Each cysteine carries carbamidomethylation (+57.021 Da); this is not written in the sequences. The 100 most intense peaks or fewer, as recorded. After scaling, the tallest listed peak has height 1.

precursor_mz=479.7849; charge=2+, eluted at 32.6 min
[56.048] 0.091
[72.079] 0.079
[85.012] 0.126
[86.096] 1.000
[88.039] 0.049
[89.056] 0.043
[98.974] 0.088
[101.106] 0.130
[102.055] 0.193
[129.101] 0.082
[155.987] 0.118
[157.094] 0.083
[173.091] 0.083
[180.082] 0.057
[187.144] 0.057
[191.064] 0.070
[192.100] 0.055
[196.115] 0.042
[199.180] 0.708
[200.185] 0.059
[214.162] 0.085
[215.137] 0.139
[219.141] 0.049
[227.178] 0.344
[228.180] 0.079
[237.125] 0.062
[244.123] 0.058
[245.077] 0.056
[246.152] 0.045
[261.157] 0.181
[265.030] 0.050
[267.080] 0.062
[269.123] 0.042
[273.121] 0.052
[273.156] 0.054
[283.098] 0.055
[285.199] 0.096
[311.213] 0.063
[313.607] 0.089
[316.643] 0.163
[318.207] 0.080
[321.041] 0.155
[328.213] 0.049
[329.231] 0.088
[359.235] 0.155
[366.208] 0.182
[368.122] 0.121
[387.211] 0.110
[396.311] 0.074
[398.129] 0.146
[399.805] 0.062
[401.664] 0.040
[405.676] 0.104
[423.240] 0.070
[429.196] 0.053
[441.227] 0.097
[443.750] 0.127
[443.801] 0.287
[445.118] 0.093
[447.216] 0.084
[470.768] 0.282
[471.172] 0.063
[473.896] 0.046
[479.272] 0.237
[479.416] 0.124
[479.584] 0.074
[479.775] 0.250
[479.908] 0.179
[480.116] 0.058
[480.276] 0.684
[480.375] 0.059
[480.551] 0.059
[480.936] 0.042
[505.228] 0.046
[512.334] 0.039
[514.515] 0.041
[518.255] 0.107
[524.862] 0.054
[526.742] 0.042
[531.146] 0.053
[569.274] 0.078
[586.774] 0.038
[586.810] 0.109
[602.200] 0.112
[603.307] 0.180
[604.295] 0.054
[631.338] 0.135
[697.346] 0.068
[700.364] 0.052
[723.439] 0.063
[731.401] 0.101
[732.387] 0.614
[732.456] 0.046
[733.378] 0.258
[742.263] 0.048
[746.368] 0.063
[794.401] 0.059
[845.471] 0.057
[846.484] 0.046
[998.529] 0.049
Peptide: IITLAGENK 99%
Error: +6.0 ppm
Matched intensity: 35%
From protein: Uncharacterized protein (L484_023460, W9RNX6)
Protein positions: 356-364
Peak assignments: 86.096 [imm(L/I)] | 101.106 [imm(K)] | 102.055 [imm(E)] | 129.101 [y1-H2O] | 199.180 [a2] | 200.185 [a2 isotope] | 227.178 [b2] | 228.180 [b2 isotope] | 261.157 [y2] | 423.240 [y8²⁺] | 447.216 [y4] | 470.768 [precursor-H2O²⁺] | 512.334 [b5] | 518.255 [y5] | 631.338 [y6] | 732.387 [y7] | 845.471 [y8]

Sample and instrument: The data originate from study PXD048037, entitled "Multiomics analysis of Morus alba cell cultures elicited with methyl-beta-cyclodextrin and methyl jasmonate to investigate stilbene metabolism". Sample from Morus alba. Experimental condition: material: suspension culture cells; extract: total protein, phenol extraction, tryptic digest; time: 24 h. The digest was prepared with trypsin. The measurements used 6550 iFunnel Q-TOF LC/MS as the mass spectrometer and CID for fragmentation.